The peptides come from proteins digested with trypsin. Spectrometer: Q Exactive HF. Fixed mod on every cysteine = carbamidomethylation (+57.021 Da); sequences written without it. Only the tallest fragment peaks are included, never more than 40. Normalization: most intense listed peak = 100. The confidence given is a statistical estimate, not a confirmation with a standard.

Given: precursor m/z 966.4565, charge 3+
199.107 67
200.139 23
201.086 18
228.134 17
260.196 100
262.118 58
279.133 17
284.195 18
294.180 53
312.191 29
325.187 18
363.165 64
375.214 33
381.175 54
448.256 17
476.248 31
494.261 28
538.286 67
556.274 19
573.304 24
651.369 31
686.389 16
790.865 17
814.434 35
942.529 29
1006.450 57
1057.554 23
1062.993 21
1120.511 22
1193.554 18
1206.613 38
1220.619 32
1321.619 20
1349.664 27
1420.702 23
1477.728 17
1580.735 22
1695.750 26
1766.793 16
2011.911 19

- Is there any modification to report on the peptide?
  The answer is no.

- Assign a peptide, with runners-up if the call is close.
  EAPTIFNIGSTADCAEYDKYIYDLK [confident, 99%]

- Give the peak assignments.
  m/z 199.107: internal-PT
m/z 200.139: internal-NI-28
m/z 201.086: b2
m/z 228.134: internal-NI
m/z 260.196: y2
m/z 262.118: internal-FN
m/z 294.180: internal-PTI-18
m/z 312.191: internal-PTI
m/z 381.175: b4-18
m/z 476.248: internal-TIFN
m/z 494.261: b5-18
m/z 538.286: y4
m/z 573.304: internal-PTIFN
m/z 651.369: y5
m/z 686.389: internal-PTIFNI
m/z 790.865: y12^2
m/z 814.434: y6
m/z 942.529: y7
m/z 1006.450: y17^2
m/z 1057.554: y8
m/z 1062.993: y18^2
m/z 1193.554: y20^2
m/z 1220.619: y9
m/z 1349.664: y10
m/z 1420.702: y11
m/z 1580.735: y12
m/z 1695.750: y13
m/z 1766.793: y14
m/z 2011.911: y17

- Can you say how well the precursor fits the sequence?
  Expected m/z 966.4565; deviation 0.0 ppm.